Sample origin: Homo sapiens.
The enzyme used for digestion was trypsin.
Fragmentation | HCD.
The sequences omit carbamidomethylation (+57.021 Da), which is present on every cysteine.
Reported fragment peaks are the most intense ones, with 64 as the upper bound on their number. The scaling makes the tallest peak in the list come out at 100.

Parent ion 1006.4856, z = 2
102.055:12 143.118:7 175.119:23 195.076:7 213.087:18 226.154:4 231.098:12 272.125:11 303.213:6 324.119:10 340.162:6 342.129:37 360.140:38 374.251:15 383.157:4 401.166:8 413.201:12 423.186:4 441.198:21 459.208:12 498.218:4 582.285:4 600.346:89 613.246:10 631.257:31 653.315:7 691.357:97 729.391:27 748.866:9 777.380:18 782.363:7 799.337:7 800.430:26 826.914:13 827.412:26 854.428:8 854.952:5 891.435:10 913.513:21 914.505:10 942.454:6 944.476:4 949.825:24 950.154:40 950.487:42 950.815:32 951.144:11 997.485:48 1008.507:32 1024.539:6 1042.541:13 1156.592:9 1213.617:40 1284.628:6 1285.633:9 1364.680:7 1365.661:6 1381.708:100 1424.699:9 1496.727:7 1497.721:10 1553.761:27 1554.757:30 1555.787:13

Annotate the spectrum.
- y13, 1381.708
- y13++, 691.357
- y5, 600.346
- precursor-H2O++, 997.485
- y11, 1213.617
- b3, 360.140
- b3-H2O, 342.129
- b6, 631.257
- y15 M+1, 1554.757
- y15, 1553.761
- y6, 729.391
- y7, 800.430
- y1, 175.119
- y8, 913.513
- b4-H2O, 441.198
- y15++, 777.380
- b2-H2O, 213.087
- y3, 374.251
- y16++, 826.914
- y9, 1042.541
- b2, 231.098
- b4, 459.208
- a1, 102.055
- internal VGD, 272.125
- y17++, 891.435
- y14 M+1, 1497.721
- b6-H2O, 613.246
- y10, 1156.592
- y14++, 748.866
- internal EVGD, 401.166
- b8, 799.337
- y13-NH3, 1364.680
- y14, 1496.727
- y2, 303.213
- internal PAGN, 340.162
- y9-H2O, 1024.539
- b5-H2O, 498.218
- internal PAGNEL, 582.285

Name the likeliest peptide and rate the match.
ETEVGDPAGNELAEPEAKR [very strong]

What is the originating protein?
tRNA-dihydrouridine(47) synthase [NAD(P)(+)]-like (DUS3L, Q96G46), residues 56 to 74.

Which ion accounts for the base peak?
That peak, m/z 1381.708, is y13: the last 13 residues (PAGNELAEPEAKR), charge 1+.

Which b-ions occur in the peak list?
b2, b3, b4, b6 and b8.